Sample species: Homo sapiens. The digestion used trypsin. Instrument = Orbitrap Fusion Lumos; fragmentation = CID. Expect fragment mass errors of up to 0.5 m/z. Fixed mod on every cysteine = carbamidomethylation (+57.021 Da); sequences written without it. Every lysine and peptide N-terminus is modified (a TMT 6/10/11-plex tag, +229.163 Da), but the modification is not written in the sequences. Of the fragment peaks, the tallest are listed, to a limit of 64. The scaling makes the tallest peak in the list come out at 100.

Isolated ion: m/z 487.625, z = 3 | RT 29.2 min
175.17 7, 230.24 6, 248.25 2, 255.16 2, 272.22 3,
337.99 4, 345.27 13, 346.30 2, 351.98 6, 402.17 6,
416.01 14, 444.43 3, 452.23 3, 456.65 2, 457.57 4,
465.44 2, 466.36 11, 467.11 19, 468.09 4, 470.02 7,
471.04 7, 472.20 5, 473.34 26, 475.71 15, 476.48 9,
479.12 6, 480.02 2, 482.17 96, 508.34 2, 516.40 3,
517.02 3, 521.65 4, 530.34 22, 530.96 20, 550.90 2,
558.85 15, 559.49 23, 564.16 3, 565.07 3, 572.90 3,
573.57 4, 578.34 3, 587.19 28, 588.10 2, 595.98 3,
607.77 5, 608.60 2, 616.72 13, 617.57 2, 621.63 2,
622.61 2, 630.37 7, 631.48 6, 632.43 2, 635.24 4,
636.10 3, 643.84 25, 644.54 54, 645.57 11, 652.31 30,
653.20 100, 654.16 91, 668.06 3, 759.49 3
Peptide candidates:
- DKQTQLNR: near certain
Mods: only the fixed ones; Chemical formula: C56[13C]8H111N17[15N]2O19; Monoisotopic mass: 1459.8513 Da; Intensity explained: 18%; Backbone bonds with an ion: 7 of 7; Protein match: RNA-binding protein 10 (RBM10, P98175); Location: 336-343; Precursor neutral mass: 1459.853 Da; Residues whose order the peaks leave open: none
Matched peaks: 175.17: y1, 345.27: b1, 402.17: y3, 416.01: b3^2, 466.36: b4^2, 530.34: y4 or b5^2, 558.85: y7^2, 587.19: b6^2, 643.84: b7^2, 759.49: y6